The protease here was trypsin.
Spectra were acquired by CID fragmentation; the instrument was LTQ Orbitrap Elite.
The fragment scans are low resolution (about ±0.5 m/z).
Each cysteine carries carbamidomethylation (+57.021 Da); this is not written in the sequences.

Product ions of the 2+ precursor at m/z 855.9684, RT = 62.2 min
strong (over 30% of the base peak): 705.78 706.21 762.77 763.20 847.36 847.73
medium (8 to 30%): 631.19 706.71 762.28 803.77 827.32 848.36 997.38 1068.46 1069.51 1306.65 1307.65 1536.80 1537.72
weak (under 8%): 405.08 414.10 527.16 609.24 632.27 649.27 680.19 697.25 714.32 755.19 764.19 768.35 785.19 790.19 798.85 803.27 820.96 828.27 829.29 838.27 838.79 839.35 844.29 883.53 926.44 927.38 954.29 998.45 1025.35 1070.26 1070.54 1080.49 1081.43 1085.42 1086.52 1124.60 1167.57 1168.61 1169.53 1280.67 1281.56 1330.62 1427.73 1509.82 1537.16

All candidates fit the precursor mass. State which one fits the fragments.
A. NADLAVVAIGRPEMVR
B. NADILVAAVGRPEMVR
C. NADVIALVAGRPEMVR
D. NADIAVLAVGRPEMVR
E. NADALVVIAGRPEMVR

Best fit: B

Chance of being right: 99%
Fragment assignments: 405.08 y3 | 631.19 y5 | 844.29 y7 | 1085.42 y10 | 649.27 y12^2 | 705.78 y13^2 | 763.20 y14^2 | 798.85 y15^2 | 414.10 b4 | 527.16 b5 | 697.25 b7 | 768.35 b8 | 1080.49 b11 | 1306.65 b13 | 1536.80 b15 | 827.32 y7-NH3 | 926.44 y8-NH3 | 997.38 y9-NH3 | 1068.46 y10-NH3 | 1167.57 y11-NH3 | 1280.67 y12-NH3 | 609.24 b6-NH3 | 680.19 b7-NH3 | 847.73 p-NH3^2 | 632.27 y5 iso1 | 828.27 y7-NH3 iso1 | 927.38 y8-NH3 iso1 | 998.45 y9-NH3 iso1 | 1069.51 y10-NH3 iso1 | 1081.43 b11 iso1 | 1086.52 y10 iso1 | 1168.61 y11-NH3 iso1 | 1307.65 b13 iso1